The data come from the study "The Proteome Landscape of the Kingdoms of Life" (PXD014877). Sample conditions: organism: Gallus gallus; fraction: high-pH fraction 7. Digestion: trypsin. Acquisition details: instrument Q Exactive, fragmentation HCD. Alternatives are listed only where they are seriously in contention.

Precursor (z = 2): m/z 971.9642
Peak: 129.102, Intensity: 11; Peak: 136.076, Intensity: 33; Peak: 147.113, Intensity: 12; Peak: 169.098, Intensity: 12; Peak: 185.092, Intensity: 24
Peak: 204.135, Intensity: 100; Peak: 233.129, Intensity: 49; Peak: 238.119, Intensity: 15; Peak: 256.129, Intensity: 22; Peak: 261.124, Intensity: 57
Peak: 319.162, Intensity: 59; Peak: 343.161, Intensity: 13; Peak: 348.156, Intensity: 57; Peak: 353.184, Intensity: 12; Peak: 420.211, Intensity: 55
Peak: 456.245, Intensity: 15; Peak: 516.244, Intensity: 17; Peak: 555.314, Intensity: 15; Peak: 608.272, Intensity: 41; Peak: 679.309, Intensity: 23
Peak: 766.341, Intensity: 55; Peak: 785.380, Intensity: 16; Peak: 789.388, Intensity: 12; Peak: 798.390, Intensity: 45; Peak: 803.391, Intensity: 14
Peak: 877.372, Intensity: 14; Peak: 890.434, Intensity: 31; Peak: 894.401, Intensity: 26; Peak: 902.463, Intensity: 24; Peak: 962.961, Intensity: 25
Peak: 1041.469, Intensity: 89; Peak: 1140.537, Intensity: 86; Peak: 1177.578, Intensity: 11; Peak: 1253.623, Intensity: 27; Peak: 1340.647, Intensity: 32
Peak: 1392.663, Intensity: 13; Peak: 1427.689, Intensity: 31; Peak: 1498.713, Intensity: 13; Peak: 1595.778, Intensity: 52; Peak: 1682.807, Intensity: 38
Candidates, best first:
1. YPSPASSIVFQSAGMTN[Deamidated]GK (confidence 99%)
PTMs: deamidation on N17; Molecular formula: C85H131N21O29S; Monoisotopic mass: 1941.9142 Da; Bond coverage: 17 of 18; From protein: Guanine nucleotide-binding protein-like 3 (GNL3, F1NLK0); Taxon: Gallus gallus; Precursor neutral mass: 1941.914 Da; Residues whose order the peaks leave open: G14-M15
Fragment assignments:
129.10: y1-H2O
136.08: imm(Y)
147.11: y1
169.10: internal PA
185.09: internal PS
204.14: y2
233.13: a2
238.12: internal SPA-H2O
256.13: internal SPA
261.12: b2
319.16: y3
343.16: internal SPAS
348.16: b3
353.18: internal PSPA
420.21: y4
456.25: internal PASSI
516.24: b5
555.31: internal PASSIV
608.27: y6
679.31: y7
766.34: y8
785.38: b8-H2O
789.39: y16-H2O++
798.39: y16++
803.39: b8
877.37: y9-NH3
890.43: y18++
894.40: y9
902.46: b9
962.96: parent-H2O++
1041.47: y10
1140.54: y11
1253.62: y12
1340.65: y13
1427.69: y14
1498.71: y15
1595.78: y16
1682.81: y17